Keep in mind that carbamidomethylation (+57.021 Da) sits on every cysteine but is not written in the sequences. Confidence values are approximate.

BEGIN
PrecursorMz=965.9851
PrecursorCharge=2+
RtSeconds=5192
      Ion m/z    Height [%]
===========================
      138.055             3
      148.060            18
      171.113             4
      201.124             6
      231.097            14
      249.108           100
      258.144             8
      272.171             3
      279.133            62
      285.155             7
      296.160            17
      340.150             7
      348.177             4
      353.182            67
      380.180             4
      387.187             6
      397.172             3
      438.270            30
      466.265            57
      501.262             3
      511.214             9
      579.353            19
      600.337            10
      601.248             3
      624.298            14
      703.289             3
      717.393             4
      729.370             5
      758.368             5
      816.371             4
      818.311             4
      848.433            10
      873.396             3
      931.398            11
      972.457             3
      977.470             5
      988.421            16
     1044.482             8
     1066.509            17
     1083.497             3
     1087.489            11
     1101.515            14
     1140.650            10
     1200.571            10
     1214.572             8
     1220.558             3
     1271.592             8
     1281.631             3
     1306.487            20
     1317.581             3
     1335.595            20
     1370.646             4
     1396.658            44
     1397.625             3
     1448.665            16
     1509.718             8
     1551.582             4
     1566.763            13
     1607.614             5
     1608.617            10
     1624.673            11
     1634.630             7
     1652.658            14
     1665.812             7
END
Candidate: QALGLLDDQEKSDLGVTE
Reliability: fairly high
Calculated monoisotopic mass: 1929.9531 Da; Precursor mass error: +1.3 ppm; Explained intensity: 56%; Backbone bonds with an ion: 8 of 17; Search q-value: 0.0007; Source protein: TauD/TfdA-like domain-containing protein (SMACR_12729, A0A8S8ZL79); Protein positions: 368-385; Organism: Sordaria macrospora; Order not fixed by the main ion series: Q1-L5, D8-Q9, K11-G15
Marked peaks:
m/z 148.060: y1
m/z 171.113: internal LG
m/z 201.124: internal VT
m/z 231.097: y2-H2O
m/z 249.108: y2
m/z 258.144: internal EK
m/z 296.160: b3-NH3
m/z 348.177: y3
m/z 353.182: b4-NH3
m/z 387.187: y4-H2O
m/z 466.265: b5-NH3
m/z 579.353: b6-NH3
m/z 848.433: y8
m/z 977.470: y9
m/z 1066.509: b10-NH3
m/z 1220.558: y11
m/z 1281.631: b12-NH3
m/z 1317.581: y12-H2O
m/z 1335.595: y12
m/z 1396.658: b13-NH3
m/z 1448.665: y13
m/z 1509.718: b14-NH3
m/z 1566.763: b15-NH3
m/z 1665.812: b16-NH3

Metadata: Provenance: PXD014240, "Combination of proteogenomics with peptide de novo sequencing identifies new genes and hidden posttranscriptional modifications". The specimen is from Sordaria macrospora. Digest: trypsin.